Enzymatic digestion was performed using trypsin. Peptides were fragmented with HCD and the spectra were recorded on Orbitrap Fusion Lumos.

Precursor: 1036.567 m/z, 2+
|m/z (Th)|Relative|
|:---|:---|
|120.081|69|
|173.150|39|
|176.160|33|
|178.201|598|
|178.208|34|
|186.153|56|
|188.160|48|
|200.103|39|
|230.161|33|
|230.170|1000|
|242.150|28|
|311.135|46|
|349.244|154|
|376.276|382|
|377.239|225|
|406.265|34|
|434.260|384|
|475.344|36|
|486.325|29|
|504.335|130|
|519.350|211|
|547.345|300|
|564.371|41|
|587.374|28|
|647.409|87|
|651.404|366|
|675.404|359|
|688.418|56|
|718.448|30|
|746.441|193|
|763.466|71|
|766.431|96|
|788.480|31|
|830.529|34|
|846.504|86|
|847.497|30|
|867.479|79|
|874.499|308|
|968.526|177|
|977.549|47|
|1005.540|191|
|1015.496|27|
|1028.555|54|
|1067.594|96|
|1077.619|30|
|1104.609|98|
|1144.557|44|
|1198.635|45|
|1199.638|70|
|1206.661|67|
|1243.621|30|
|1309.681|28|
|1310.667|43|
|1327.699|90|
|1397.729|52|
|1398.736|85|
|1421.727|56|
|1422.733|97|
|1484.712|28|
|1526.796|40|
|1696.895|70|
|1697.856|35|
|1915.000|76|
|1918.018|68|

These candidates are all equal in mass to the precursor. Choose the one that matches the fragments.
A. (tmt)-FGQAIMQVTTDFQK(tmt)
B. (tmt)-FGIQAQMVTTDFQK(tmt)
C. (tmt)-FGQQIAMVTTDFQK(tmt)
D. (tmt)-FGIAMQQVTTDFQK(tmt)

Result: B, (tmt)-FGIQAQMVTTDFQK(tmt). Matched b and y ions by option: 13 for A, 18 for B, 14 for C and 13 for D.

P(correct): 0.99
Peak annotations: 120.081 -> imm. F; 200.103 -> QA internal; 230.170 -> whole tag; 242.150 -> IQ internal; 349.244 -> a1; 376.276 -> y1; 377.239 -> b1; 406.265 -> a2; 434.260 -> b2; 486.325 -> y2-H2O; 504.335 -> y2; 519.350 -> a3; 547.345 -> b3; 647.409 -> a4; 651.404 -> y3; 675.404 -> b4; 718.448 -> a5; 746.441 -> b5; 766.431 -> y4; 846.504 -> a6; 867.479 -> y5; 874.499 -> b6; 968.526 -> y6; 977.549 -> a7; 1005.540 -> b7; 1067.594 -> y7; 1104.609 -> b8; 1198.635 -> y8; 1397.729 -> y10; 1398.736 -> y10 13C; 1421.727 -> b11; 1422.733 -> b11 13C